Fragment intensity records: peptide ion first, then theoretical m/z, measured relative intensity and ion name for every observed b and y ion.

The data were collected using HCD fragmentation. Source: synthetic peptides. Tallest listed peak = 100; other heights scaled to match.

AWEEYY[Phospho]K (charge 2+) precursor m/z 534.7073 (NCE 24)
(147.113,3) (y1);(258.124,83) (b2);(387.166,6) (b3);(499.189,30) (y6^2+);(516.209,2) (b4)
(553.206,11) (y3);(682.248,36) (y4);(811.291,100) (y5);(997.370,5) (y6)

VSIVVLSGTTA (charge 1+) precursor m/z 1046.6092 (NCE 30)
(191.103,5) (y2);(300.192,39) (b3);(399.260,100) (b4);(498.329,41) (b5);(549.288,14) (y6)
(611.413,15) (b6);(698.445,7) (b7)

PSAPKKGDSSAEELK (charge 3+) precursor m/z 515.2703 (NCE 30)
(147.113,67) (y1);(185.092,8) (b2);(256.129,26) (b3);(260.197,100) (y2);(305.190,6) (b6^2+)
(382.195,7) (y7^2+);(389.239,16) (y3);(391.214,37) (b8^2+);(434.730,5) (b9^2+);(481.277,21) (b5)
(513.764,5) (b11^2+);(518.282,14) (y4);(532.267,11) (y10^2+);(578.286,40) (b12^2+);(589.319,22) (y5)
(609.372,12) (b6);(642.807,95) (b13^2+);(676.351,33) (y6);(699.349,63) (b14^2+);(763.383,58) (y7)
(781.420,5) (b8);(878.410,19) (y8);(935.432,73) (y9);(1063.527,11) (y10);(1155.564,5) (b12)
(1284.607,6) (b13)

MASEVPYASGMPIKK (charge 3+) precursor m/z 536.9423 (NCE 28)
(147.113,5) (y1);(203.085,30) (b2);(243.176,2) (y4^2+);(275.208,4) (y2);(290.117,4) (b3)
(380.723,8) (y7^2+);(416.241,4) (y8^2+);(419.159,3) (b4);(485.345,18) (y4);(497.773,2) (y9^2+)
(518.228,10) (b5);(546.299,100) (y10^2+);(595.834,22) (y11^2+);(615.281,7) (b6);(616.385,2) (y5)
(660.355,5) (y12^2+);(673.407,11) (y6);(703.871,46) (y13^2+);(739.390,31) (y14^2+);(760.439,24) (y7)
(778.344,5) (b7);(831.476,18) (y8);(993.435,2) (b10);(994.539,7) (y9);(1091.592,43) (y10)
(1190.660,1) (y11)

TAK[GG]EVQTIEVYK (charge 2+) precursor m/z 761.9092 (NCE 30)
(147.113,23) (y1);(173.092,11) (b2);(310.176,57) (y2);(409.245,25) (y3);(415.230,75) (b3)
(538.287,36) (y4);(544.273,20) (b4);(557.791,3) (b9^2+);(643.341,20) (b5);(651.371,17) (y5)
(675.867,100) (y10^2+);(711.385,14) (y11^2+);(752.419,40) (y6);(771.400,9) (b6);(872.447,5) (b7)
(880.477,58) (y7);(979.546,81) (y8);(985.531,5) (b8);(1108.589,99) (y9);(1114.574,8) (b9)
(1213.642,6) (b10);(1350.726,11) (y10)

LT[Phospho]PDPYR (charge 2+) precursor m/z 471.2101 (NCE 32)
(175.119,9) (y1);(295.105,12) (b2);(324.161,15) (y5^2+);(338.182,2) (y2);(435.235,100) (y3)
(550.262,19) (y4);(647.315,48) (y5)

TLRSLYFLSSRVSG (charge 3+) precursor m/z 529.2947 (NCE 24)
(163.071,5) (y2);(215.139,3) (b2);(296.656,6) (y6^2+);(353.198,11) (y7^2+);(367.713,5) (b6^2+)
(418.241,3) (y4);(426.732,6) (y8^2+);(441.248,11) (b7^2+);(497.790,9) (b8^2+);(505.273,19) (y5)
(541.306,3) (b9^2+);(571.356,9) (b5);(592.305,100) (y6);(662.872,5) (b11^2+);(686.373,3) (y12^2+)
(705.389,36) (y7);(712.406,9) (b12^2+);(734.420,38) (b6);(755.922,2) (b13^2+);(852.457,8) (y8)
(881.488,47) (b7);(994.572,3) (b8)

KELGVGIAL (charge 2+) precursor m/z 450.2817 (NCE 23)
(132.102,48) (y1);(203.139,70) (y2);(258.145,2) (b2);(349.216,10) (b7^2+);(371.229,6) (b3)
(373.245,5) (y4);(384.734,9) (b8^2+);(428.250,2) (b4);(527.319,18) (b5);(529.334,2) (y6)
(584.340,28) (b6);(642.419,2) (y7);(697.424,100) (b7);(768.461,70) (b8)

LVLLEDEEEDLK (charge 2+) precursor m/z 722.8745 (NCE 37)
(147.113,12) (y1);(213.160,100) (b2);(260.197,25) (y2);(326.244,22) (b3);(375.224,15) (y3)
(439.328,1) (b4);(504.266,15) (y4);(633.309,11) (y5);(762.352,13) (y6);(877.379,22) (y7)
(1006.421,32) (y8);(1119.505,24) (y9);(1232.589,20) (y10);(1331.658,2) (y11)

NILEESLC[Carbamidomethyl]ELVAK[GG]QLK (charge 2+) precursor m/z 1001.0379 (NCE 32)
(147.113,7) (y1);(228.134,97) (b2);(260.197,9) (y2);(341.218,50) (b3);(388.255,21) (y3)
(470.261,20) (b4);(599.304,9) (b5);(630.393,40) (y4);(686.336,9) (b6);(701.430,99) (y5)
(800.499,46) (y6);(887.474,13) (y14^2+);(913.583,40) (y7);(944.016,7) (y15^2+);(1042.625,33) (y8)
(1202.656,100) (y9);(1315.740,40) (y10);(1402.772,47) (y11);(1531.815,47) (y12);(1660.857,27) (y13)
(1773.942,12) (y14)

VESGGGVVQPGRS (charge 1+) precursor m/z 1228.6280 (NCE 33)
(229.118,6) (b2);(262.151,6) (y2);(416.225,53) (y4);(487.215,30) (b6);(544.284,15) (y5)
(586.283,59) (b7);(643.352,11) (y6);(685.352,32) (b8);(742.421,5) (y7);(799.442,7) (y8)
(813.410,29) (b9);(856.464,6) (y9);(913.485,18) (y10);(1000.517,100) (y11);(1123.585,42) (b12)
(1129.560,3) (y12)

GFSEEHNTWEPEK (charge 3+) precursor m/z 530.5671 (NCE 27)
(147.113,5) (y1);(187.108,1) (y3^2+);(205.097,11) (b2);(373.208,16) (y3);(502.251,3) (y4)
(520.743,6) (y8^2+);(585.265,6) (y9^2+);(649.786,5) (y10^2+);(688.330,4) (y5);(693.302,100) (y11^2+)
(789.378,3) (y6);(903.421,4) (y7);(1040.480,1) (y8)